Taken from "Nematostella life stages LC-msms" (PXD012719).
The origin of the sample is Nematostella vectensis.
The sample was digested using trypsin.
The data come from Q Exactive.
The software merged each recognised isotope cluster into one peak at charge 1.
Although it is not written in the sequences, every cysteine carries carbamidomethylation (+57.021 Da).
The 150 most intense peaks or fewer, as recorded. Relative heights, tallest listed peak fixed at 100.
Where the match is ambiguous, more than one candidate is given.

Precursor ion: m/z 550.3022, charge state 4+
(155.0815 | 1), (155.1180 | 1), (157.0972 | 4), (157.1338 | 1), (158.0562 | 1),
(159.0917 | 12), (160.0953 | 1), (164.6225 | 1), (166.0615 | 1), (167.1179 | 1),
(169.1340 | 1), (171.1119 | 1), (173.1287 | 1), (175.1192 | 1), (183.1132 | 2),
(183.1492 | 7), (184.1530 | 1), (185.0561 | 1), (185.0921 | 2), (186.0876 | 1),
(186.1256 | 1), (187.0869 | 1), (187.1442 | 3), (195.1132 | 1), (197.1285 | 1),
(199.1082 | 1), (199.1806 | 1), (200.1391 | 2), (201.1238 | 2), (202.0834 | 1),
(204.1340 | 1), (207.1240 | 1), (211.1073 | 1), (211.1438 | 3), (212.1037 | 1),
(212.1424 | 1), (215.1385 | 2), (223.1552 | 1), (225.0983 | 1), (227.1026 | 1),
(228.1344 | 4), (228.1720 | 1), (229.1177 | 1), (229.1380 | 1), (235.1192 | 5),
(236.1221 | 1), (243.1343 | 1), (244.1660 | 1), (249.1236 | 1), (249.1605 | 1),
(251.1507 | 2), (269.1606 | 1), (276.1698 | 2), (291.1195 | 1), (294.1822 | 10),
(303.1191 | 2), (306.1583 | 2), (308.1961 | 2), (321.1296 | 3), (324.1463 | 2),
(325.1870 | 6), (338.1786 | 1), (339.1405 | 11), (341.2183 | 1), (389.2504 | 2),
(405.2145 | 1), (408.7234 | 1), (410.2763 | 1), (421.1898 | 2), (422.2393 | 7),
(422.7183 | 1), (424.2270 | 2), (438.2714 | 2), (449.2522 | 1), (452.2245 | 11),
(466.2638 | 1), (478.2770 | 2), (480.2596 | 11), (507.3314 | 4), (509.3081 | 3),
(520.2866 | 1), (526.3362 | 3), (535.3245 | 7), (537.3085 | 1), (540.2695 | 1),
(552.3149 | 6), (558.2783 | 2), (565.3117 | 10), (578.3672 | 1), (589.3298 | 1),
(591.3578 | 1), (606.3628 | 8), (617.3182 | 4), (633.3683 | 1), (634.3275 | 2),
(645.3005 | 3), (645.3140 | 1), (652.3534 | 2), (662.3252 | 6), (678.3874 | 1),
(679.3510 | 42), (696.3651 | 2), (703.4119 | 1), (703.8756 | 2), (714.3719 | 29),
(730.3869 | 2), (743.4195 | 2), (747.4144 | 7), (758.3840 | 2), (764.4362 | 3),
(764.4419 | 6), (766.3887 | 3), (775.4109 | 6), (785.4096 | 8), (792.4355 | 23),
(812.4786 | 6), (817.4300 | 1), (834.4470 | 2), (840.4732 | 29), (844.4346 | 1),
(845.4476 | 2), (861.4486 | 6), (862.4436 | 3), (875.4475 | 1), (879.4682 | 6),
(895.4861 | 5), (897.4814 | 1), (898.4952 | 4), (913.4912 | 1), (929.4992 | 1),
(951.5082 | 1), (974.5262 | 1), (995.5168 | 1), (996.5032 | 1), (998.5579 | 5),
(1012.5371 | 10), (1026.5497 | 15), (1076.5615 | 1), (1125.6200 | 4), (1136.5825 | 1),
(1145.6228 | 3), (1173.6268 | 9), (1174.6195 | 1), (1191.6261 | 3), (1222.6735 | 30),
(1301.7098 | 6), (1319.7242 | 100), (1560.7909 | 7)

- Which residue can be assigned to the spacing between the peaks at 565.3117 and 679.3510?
  Observed 114.0393, residue mass 114.0429, matched to asparagine (N).

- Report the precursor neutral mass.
  2197.180 Da, which is the difference m/z − 1.00728 multiplied by 4.

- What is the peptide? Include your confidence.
  * NSHILNLSPPLNLAPHWFK - very strong, 99%

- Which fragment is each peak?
  SP-CO internal (157.0972), Imm-W (159.0917), Imm-W isotope (160.0953), PP-CO internal (167.1179), LS-CO internal (173.1287), LS-H2O internal (183.1132), PL-CO internal (183.1492), PL-CO internal isotope (184.1530), b2-NH3 (185.0561), SP internal (185.0921), PP internal (195.1132), LN-CO internal (200.1391), LS internal (201.1238), b2 (202.0834), PH-CO internal (207.1240), PL internal (211.1438), HI-CO internal (223.1552), SH internal (225.0983), LN internal (228.1344), LN internal isotope (229.1380), PH internal (235.1192), PH internal isotope (236.1221), HI internal (251.1507), y2-H2O (276.1698), y2 (294.1822), APH internal (306.1583), PPL internal (308.1961), b3-H2O (321.1296), HW internal (324.1463), PLN internal (325.1870), b3 (339.1405), ILN internal (341.2183), PPLN internal (422.2393), a4 (424.2270), PLNL internal (438.2714), b4 (452.2245), HILN internal (478.2770), y3 (480.2596), PLNLA internal (509.3081), PPLNL internal (535.3245), b5 (565.3117), PPLNLA internal (606.3628), y4 (617.3182), b6-NH3 (662.3252), b6 (679.3510), y12++ (703.8756), y5 (714.3719), a7 (764.4419), b7-NH3 (775.4109), y6 (785.4096), b7 (792.4355), b8 (879.4682), y7 (898.4952), y8-NH3 (995.5168), y8 (1012.5371), b18++ (1026.5497), y9 (1125.6200), y10 (1222.6735), y11 (1319.7242)

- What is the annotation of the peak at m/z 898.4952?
  The ion observed at m/z 898.4952 is y7. It represents the last 7 residues (LAPHWFK), charge 1+.

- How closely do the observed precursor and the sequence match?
  By calculation the m/z is 550.3022, which means an error of 0.0 ppm.